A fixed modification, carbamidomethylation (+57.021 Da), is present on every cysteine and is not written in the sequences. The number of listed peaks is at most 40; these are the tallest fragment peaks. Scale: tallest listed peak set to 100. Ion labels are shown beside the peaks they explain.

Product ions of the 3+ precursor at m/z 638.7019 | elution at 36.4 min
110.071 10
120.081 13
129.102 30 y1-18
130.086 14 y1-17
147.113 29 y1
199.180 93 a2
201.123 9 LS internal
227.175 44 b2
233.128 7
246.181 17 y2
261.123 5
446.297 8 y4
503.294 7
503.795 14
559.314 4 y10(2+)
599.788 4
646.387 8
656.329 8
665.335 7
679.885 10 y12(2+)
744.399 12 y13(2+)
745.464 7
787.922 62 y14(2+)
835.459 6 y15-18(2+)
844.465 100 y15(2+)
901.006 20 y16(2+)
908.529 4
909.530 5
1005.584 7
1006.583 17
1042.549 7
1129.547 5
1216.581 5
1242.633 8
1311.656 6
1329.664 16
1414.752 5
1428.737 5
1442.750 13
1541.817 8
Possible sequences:
* LLLSEQLSRLDAESLVK (confidence 0.99)
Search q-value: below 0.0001
Taxon: Homo sapiens
Residues the ladder does not order: Q6-L7, S8-E13, S14-L15

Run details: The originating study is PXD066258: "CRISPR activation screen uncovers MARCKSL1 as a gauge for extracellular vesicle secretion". The sample was sourced from Homo sapiens. Cleavage enzyme: trypsin. Note that fragmentation was by HCD.